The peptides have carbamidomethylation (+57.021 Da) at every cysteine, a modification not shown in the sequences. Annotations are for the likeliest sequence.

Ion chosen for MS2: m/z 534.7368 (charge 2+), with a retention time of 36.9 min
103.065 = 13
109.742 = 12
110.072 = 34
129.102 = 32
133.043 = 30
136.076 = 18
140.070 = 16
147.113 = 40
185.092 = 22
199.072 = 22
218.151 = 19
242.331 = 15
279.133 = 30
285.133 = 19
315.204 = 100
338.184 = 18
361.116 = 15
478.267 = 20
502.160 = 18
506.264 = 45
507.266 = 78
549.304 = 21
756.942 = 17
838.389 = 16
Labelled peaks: 147.113 y_1 +K | 218.151 y_2 +A | 315.204 y_3 +P | 478.267 y_4 +Y | 549.304 y_5 +A | 129.102 y_1-H2O | 502.160 b_4-H2O | 361.116 internal-CEA | 133.043 immonium C(cam) | 136.076 immonium Y
Top candidate: ETCEAYPAK, 99%
Formula: C45H69N11O17S
Intensity explained: 47%
Cleavages seen: 5 of 8
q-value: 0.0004
From protein: Uncharacterized protein (LOC112285886, A0A2K1LAP2)
Location: 421-429
Organism: Physcomitrium patens
Precursor neutral mass: 1067.459 Da
Order taken from the database: E1-E4

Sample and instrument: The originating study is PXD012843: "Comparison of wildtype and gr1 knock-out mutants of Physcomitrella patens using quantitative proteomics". Sample source (organism): Physcomitrium patens. Sample conditions: material: protonema; treatment: high light; time: 1 h; mixed genotypes: wild type background (plastid roGFP2 sensor line) and gr1 knockout. enzyme=trypsin. Run on Q Exactive, fragmented with HCD.